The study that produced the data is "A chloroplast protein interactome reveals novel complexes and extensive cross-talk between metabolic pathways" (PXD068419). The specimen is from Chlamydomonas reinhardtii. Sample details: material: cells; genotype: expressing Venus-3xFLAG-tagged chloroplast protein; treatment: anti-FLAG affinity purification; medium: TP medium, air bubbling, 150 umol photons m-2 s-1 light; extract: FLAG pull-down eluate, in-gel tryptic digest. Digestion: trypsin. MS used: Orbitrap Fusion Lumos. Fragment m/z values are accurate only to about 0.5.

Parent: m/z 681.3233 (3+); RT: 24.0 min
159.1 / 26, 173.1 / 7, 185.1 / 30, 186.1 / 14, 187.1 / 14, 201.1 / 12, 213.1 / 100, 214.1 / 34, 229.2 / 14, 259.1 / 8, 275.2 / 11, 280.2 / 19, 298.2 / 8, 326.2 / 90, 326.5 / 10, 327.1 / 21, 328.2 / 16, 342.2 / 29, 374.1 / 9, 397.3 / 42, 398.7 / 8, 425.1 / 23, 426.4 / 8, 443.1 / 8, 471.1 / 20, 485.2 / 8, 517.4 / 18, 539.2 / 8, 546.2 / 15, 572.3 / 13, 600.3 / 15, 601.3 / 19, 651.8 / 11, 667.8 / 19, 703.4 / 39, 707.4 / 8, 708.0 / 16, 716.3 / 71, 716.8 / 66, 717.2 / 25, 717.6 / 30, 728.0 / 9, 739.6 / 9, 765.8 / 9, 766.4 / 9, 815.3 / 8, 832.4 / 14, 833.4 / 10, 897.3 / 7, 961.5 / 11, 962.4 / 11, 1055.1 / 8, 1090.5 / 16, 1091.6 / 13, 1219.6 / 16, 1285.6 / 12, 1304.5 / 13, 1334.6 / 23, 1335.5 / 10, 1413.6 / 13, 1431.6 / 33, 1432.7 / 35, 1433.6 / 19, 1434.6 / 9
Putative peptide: ADPDLVPDEEEEGEGGKKK (99%)
Precursor mass error: -0.3 ppm; Backbone bonds with an ion: 11 of 18; Organism: Chlamydomonas reinhardtii; Precursor neutral mass: 2040.948 Da; Residues the ladder does not order: A1-D2, P3-L5, G13-E14, G15-K17
Fragment annotation:
159.1 / 26 "a(2)", 173.1 / 7 "n/a", 185.1 / 30 "n/a", 186.1 / 14 "n/a", 187.1 / 14 "b(2)", 201.1 / 12 "n/a", 213.1 / 100 "n/a", 214.1 / 34 "n/a", 229.2 / 14 "n/a", 259.1 / 8 "y(5)++", 275.2 / 11 "y(2)", 280.2 / 19 "n/a", 298.2 / 8 "n/a", 326.2 / 90 "n/a", 326.5 / 10 "n/a", 327.1 / 21 "n/a", 328.2 / 16 "n/a", 342.2 / 29 "n/a", 374.1 / 9 "n/a", 397.3 / 42 "n/a", 398.7 / 8 "n/a", 425.1 / 23 "n/a", 426.4 / 8 "n/a", 443.1 / 8 "n/a", 471.1 / 20 "n/a", 485.2 / 8 "n/a", 517.4 / 18 "y(5)", 539.2 / 8 "n/a", 546.2 / 15 "y(10)++", 572.3 / 13 "n/a", 600.3 / 15 "n/a", 601.3 / 19 "y(11)-H2O++", 651.8 / 11 "n/a", 667.8 / 19 "y(12)++", 703.4 / 39 "y(7)", 707.4 / 8 "y(13)-H2O++", 708.0 / 16 "n/a", 716.3 / 71 "y(13)++", 716.8 / 66 "n/a", 717.2 / 25 "n/a", 717.6 / 30 "n/a", 728.0 / 9 "n/a", 739.6 / 9 "n/a", 765.8 / 9 "y(14)++", 766.4 / 9 "n/a", 815.3 / 8 "y(8)-NH3", 832.4 / 14 "y(8)", 833.4 / 10 "y(8) iso1", 897.3 / 7 "n/a", 961.5 / 11 "y(9)", 962.4 / 11 "n/a", 1055.1 / 8 "n/a", 1090.5 / 16 "y(10)", 1091.6 / 13 "y(10) iso1", 1219.6 / 16 "y(11)", 1285.6 / 12 "n/a", 1304.5 / 13 "n/a", 1334.6 / 23 "y(12)", 1335.5 / 10 "y(12) iso1", 1413.6 / 13 "n/a", 1431.6 / 33 "y(13)", 1432.7 / 35 "y(13) iso1", 1433.6 / 19 "n/a", 1434.6 / 9 "n/a"